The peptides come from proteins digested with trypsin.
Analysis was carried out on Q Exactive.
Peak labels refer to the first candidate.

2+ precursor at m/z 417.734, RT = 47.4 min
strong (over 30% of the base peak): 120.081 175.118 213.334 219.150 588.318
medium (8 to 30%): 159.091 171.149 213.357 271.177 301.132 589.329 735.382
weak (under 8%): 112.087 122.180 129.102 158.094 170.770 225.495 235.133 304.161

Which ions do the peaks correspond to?
y1 +R	175.118
y5	588.318
y6 +F	735.382
b3 +VFG	304.161
y1-NH3	158.094
y2-NH3	271.177
a2	219.150
internal-GGW	301.132
immonium R-NH3	112.087
immonium F	120.081
immonium W	159.091

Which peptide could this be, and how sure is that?
1. VFGGWLR (prob. 95%)

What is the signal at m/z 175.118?
That's y1 at m/z 175.118, in other words the last residue (R), charge 1+.

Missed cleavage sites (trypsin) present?
It has none.

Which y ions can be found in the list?
y1, y5 and y6.